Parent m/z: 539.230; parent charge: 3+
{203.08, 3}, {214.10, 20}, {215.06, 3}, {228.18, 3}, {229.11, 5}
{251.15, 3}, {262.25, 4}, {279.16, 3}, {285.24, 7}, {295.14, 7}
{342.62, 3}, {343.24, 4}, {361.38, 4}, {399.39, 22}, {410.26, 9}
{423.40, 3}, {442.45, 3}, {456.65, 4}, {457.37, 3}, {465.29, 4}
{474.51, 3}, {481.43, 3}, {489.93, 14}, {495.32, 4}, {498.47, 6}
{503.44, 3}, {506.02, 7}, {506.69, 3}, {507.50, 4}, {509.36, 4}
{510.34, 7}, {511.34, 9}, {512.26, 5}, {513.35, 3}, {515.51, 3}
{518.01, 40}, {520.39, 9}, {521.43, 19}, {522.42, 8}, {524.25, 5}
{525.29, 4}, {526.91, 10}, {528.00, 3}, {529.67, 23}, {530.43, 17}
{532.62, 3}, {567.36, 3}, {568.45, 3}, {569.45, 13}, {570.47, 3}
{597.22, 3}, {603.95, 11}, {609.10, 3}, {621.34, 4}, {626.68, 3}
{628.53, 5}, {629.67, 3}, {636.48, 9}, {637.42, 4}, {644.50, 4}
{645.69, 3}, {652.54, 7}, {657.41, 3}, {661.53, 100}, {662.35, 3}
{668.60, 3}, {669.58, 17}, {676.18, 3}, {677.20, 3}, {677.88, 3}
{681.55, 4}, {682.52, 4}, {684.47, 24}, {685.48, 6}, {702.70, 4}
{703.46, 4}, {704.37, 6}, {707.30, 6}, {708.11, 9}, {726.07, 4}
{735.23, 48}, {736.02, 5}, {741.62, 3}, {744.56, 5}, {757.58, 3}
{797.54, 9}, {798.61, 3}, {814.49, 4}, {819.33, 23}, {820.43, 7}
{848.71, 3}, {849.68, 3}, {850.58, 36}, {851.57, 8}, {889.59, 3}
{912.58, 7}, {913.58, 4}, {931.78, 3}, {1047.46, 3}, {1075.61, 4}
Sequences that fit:
- FM[Oxidation]DMYDLDAHVDK	0.95
Monoisotopic mass: 1614.6694 Da
Explained intensity: 40%
Cleavages seen: 10 of 12
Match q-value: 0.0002
Protein's organism: Clostridioides difficile
Fragment matches:
262.25,y2
361.38,y3
498.47,y4
569.45,y5
684.47,y6
797.54,y7
399.39,y7 2+
912.58,y8
1075.61,y9
603.95,y10 2+
661.53,y11 2+
295.14,b2
410.26,b3
704.37,b5
819.33,b6
1047.46,b8
735.23,y12 2+ or b12 2+
570.47,y5 isotope
685.48,y6 isotope
798.61,y7 isotope
820.43,b6 isotope
913.58,y8 isotope

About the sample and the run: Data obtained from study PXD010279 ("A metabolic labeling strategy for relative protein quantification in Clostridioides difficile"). The biological source of the sample is Clostridioides difficile 630. The digest was prepared with trypsin. The measurements used LTQ Orbitrap Velos as the mass spectrometer and CID for fragmentation. Expect fragment mass errors of up to 0.5 m/z.